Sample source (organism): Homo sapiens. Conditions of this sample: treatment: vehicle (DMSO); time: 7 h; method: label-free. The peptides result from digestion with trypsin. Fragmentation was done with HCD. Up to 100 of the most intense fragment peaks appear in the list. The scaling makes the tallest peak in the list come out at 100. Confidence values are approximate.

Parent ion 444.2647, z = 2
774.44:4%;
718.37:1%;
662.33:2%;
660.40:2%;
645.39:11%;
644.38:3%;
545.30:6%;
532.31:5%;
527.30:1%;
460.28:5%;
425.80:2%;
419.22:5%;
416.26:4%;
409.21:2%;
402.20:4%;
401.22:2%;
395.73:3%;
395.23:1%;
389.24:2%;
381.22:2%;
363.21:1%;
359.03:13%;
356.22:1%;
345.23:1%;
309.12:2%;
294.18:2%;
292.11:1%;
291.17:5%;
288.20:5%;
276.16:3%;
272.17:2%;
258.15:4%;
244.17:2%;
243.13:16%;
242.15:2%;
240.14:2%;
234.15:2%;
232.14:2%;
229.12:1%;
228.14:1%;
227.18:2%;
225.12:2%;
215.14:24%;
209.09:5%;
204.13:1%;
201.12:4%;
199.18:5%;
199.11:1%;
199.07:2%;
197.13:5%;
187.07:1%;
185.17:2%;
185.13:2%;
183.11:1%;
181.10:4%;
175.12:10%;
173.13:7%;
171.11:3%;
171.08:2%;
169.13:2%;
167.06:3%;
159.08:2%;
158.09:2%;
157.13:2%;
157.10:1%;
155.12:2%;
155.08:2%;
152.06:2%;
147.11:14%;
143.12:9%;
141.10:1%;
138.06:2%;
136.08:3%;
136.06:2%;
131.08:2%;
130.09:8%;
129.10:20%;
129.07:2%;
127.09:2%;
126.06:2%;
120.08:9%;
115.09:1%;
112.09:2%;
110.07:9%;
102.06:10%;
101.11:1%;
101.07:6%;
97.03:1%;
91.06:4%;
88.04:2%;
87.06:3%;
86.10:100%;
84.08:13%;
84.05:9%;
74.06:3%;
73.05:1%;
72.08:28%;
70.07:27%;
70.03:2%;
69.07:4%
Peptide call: IELIQGSK
ID confidence: 99%
Mass error: +2.8 ppm | Matched intensity: 50% | Cleavages seen: 7 of 7 | Protein: Phosphatidylinositol 4,5-bisphosphate 3-kinase catalytic subunit delta isoform (PIK3CD, O00329) | Position in protein: 325-332 | Observed mass: 886.515 Da | Order not shown by the fragments: none
What each peak is: imm E-H2O = 84.05, imm K-NH3 = 84.08, imm L/I = 86.10, imm Q = 101.07, imm K = 101.11, imm E = 102.06, y1-H2O = 129.10, y1-NH3 = 130.09, y1 = 147.11, a2 = 215.14, b2-H2O = 225.12, y2 = 234.15, b2 = 243.13, y5-NH3++ = 258.15, y3 = 291.17, b3 = 356.22, y4-H2O = 401.22, y4-NH3 = 402.20, y4 = 419.22, y5 = 532.31, y6 = 645.39, y7 = 774.44